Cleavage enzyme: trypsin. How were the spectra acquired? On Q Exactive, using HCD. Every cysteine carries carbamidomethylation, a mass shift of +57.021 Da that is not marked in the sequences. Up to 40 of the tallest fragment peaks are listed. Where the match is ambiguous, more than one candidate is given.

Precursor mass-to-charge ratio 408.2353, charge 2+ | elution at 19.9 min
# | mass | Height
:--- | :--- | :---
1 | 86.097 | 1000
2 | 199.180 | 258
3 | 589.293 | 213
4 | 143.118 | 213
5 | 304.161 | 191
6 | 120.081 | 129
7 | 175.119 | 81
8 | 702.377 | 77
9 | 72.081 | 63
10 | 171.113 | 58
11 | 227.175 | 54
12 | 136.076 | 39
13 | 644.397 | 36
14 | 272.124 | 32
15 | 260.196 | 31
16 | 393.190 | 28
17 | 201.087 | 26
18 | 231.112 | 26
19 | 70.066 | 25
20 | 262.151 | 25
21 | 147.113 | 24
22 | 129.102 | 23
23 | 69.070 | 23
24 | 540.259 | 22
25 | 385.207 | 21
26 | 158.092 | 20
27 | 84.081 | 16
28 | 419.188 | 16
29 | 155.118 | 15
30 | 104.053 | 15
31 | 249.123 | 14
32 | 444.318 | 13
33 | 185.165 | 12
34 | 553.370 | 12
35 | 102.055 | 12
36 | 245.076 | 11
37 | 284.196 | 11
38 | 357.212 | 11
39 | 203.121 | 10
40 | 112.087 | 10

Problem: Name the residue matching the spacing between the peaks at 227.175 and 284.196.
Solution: The spacing of 57.021 matches glycine (G), whose residue mass is 57.021.

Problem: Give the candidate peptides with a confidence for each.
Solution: ILGLDER
Confidence: very strong

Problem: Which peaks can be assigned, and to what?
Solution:
Imm-L/I	86.097
Imm-E	102.055
Imm-R-NH3	112.087
internal LG-CO	143.118
y1-NH3	158.092
internal LG	171.113
y1	175.119
a2	199.180
b2	227.175
internal DE	245.076
b3	284.196
y2	304.161
y3	419.188
y5	589.293
y6	702.377